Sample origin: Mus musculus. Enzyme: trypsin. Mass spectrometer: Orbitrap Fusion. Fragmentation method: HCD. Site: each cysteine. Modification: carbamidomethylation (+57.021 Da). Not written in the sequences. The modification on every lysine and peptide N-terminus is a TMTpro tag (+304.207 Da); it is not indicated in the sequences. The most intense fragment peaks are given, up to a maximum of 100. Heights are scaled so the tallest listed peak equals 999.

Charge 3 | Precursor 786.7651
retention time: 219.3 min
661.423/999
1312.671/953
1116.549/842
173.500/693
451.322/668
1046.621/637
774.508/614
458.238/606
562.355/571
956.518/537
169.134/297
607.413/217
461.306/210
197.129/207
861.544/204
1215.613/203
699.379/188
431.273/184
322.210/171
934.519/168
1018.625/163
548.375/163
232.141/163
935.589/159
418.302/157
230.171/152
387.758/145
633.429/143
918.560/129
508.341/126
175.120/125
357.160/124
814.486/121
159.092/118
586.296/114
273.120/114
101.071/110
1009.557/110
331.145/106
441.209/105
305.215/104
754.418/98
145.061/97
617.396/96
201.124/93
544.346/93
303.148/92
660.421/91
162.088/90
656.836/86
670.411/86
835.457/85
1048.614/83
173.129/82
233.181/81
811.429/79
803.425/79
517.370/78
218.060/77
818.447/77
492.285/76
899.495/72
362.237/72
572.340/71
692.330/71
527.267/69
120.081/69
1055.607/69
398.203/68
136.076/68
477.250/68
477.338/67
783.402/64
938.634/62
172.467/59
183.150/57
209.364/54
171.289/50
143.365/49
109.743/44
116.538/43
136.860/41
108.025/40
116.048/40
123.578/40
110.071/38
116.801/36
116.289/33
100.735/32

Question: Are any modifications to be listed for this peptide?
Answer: None to report.

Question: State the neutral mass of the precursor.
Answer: 2357.273 Da; that is (m/z − 1.00728) times 3.

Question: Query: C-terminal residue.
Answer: R, arginine.

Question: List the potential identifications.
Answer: GVTVLSGQPVCGLSLQPEGR [99%]

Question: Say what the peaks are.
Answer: 101.071 immonium Q; 145.061 internal SG; 169.134 internal PV-CO; 173.129 internal VT-CO; 175.120 y1; 197.129 internal PV; 201.124 internal VT; 218.060 internal CG; 232.141 y2; 273.120 internal SGQ; 305.215 whole tag; 331.145 internal CGL; 357.160 internal PVC; 362.237 b1; 441.209 y4-NH3; 458.238 y4; 461.306 b2; 527.267 internal PVCGL; 544.346 b3-H2O; 562.355 b3; 586.296 y5; 633.429 a4; 656.836 y12++; 661.423 b4; 699.379 y6; 774.508 b5; 861.544 b6; 899.495 y8; 918.560 b7; 956.518 y9; 1018.625 a8; 1046.621 b8; 1116.549 y10; 1215.613 y11; 1312.671 y12

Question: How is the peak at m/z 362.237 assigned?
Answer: The signal at m/z 362.237 corresponds to b1, namely the first residue (G), charge 1+.

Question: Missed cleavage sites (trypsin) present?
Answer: It has none.

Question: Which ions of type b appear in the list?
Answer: b1, b2, b3, b4, b5, b6, b7 and b8.